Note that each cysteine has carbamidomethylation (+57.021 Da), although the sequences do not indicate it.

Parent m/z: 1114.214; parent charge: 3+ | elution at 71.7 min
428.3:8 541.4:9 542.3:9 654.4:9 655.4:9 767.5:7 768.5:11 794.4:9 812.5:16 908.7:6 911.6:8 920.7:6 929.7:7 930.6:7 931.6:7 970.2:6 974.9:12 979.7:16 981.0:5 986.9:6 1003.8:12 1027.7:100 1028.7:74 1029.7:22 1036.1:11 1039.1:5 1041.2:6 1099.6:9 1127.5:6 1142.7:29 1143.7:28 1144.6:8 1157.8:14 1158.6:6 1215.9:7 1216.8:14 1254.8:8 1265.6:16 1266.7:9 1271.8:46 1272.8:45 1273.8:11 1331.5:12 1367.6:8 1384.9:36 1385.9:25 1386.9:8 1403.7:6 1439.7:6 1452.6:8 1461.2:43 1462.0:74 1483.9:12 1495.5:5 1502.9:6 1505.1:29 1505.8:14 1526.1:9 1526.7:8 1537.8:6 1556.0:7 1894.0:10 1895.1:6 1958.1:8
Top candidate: GYLSPYMVTDQDRMEAVIEDPYILIHSGK (0.99)
Molecular formula: C149H230N36O47S2; Share of listed intensity explained: 53%; Bonds covered: 15 of 28; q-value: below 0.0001; Neutral mass: 3339.620 Da; Residues whose order the peaks leave open: G1-M7, T9-D10, Q11-R13, M14-A16, S27-K29
Peak identities:
428.3 y4
541.4 y5
654.4 y6
767.5 y7
794.4 b7-18
812.5 b7
911.6 b8
920.7 b16-18(2+)
929.7 b16(2+)
930.6 y8
970.2 b17-18(2+)
1027.7 y9
1028.7 y9 13C
1127.5 b10
1142.7 y10
1157.8 b20(2+)
1215.9 y21(2+)
1254.8 y11-17
1265.6 y22(2+)
1271.8 y11
1272.8 y11 13C
1384.9 y12
1385.9 y12 13C
1483.9 y13
1495.5 y26-18(2+)
1526.1 b26(2+)
1526.7 b13

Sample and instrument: Sample organism: Cutibacterium granulosum DSM 20700. Digestion was done with trypsin. MS2 spectra: CID, acquired on Orbitrap Fusion Lumos. Fragments were measured at unit resolution, so match them within 0.5 m/z.